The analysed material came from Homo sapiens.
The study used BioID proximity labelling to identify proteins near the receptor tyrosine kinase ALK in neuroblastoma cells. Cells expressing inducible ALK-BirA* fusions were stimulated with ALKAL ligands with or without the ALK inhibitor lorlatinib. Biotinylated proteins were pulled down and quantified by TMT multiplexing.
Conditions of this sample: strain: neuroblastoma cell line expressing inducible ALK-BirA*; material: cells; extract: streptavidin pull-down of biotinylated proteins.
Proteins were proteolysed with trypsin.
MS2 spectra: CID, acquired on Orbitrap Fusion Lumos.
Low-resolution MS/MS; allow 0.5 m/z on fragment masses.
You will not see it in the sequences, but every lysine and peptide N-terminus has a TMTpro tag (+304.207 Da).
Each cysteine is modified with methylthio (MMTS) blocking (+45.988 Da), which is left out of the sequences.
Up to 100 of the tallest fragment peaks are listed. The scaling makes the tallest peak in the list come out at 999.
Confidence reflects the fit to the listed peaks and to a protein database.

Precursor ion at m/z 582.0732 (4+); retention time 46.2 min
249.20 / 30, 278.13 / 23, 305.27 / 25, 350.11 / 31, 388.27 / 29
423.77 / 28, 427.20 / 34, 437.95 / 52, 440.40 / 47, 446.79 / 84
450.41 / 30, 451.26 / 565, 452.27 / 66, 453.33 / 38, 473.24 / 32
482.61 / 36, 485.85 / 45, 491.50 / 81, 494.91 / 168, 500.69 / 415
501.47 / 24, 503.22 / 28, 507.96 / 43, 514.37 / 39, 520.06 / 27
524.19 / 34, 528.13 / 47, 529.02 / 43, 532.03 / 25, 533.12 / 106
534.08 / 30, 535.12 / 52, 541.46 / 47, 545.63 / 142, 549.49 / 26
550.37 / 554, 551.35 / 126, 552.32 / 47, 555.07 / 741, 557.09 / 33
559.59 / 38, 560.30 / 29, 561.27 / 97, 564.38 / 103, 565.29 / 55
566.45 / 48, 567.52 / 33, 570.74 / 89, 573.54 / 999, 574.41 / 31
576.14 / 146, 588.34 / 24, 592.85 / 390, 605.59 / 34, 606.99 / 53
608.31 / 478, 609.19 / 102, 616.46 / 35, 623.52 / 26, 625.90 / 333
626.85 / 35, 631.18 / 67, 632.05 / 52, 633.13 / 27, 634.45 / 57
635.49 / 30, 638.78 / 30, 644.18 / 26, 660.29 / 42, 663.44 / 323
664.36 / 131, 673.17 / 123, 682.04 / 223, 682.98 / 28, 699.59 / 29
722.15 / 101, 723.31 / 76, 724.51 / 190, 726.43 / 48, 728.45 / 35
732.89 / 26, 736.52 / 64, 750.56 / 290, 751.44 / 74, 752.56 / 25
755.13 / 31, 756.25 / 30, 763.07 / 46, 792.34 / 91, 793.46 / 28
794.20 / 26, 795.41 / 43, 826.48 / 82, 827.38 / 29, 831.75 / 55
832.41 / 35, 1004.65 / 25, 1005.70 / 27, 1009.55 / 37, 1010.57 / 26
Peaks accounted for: 451.26 [y1 +K]; 550.37 [y2 +V]; 663.44 [y3 +L]; 826.48 [y4 +Y]; 608.31 [b3 +STD]; 682.04 [b10^2]; 750.56 [b11^2 +H]; 500.69 [b11^3]; 555.07 [b12^3 +Y]; 592.85 [b13^3 +L]; 625.90 [b14^3 +V]; 533.12 [b7^2 or y6^2]; 573.54 [y12^3 or y7-H2O^2]; 452.27 [y1 isotope]; 551.35 [y2 isotope]; 609.19 [b3 isotope]; 664.36 [y3 isotope]; 827.38 [y4 isotope]
What it could be:
* STDDRGEPVTHYLVK [99%]
Molecular formula: C90[13C]14H167N23[15N]4O32
Calculated mass: 2324.2622 Da
Mass error: +0.7 ppm
Explained intensity: 60%
Bonds covered: 6 of 14
Taxon: Homo sapiens